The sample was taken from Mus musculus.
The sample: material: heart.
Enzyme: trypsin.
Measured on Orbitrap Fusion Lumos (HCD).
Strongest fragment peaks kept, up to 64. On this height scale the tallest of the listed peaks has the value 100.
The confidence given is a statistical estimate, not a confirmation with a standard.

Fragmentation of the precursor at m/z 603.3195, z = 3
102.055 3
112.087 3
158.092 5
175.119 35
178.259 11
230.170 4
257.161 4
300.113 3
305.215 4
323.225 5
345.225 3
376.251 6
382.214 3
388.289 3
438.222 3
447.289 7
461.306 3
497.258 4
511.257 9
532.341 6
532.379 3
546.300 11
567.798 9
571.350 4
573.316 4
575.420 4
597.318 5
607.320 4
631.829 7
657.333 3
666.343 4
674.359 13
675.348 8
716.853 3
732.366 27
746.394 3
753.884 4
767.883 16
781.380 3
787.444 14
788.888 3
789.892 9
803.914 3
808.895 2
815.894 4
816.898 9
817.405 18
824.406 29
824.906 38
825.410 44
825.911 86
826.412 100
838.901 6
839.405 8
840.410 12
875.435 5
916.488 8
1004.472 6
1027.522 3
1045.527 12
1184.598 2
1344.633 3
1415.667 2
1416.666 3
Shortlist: {"(tmtpro)-AAC(cam)REEIQSNAVR": 0.99}
Mods: a TMTpro tag on the N-terminus and carbamidomethylation on C3 | Calculated mass: 1806.9331 Da | Error: +2.0 ppm | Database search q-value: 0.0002 | From protein: Xin actin-binding repeat-containing protein 1 (Xirp1, O70373) | Location: 255-267 | Taxon: Mus musculus | Residues whose order the peaks leave open: none
Matched peaks: y1 (175.119), b10++ (732.366), b11++ (767.883), y7 (787.444), y6 (674.359), y9 (1045.527), y5 (546.300), b6++ (511.257), b7++ (567.798), b9++ (675.348), y8 (916.488), b2 (447.289), b8++ (631.829), b1 (376.251), b6-NH3 (1004.472), precursor-H2O+++ (597.318), y1-NH3 (158.092), b5-NH3 (875.435), y2-NH3 (257.161), cleaved tag (305.215), b9-H2O++ (666.343), b3 (607.320), y6-NH3 (657.333), b4++ (382.214), b4-NH3 (746.394), y12-NH3 iso1 (1416.666), b5-NH3++ (438.222), Imm-E (102.055), y12++ (716.853), y3 (345.225), y9-H2O (1027.522), Imm-R-NH3 (112.087), y11-NH3 (1344.633), y10-NH3 (1184.598), y12-NH3 (1415.667)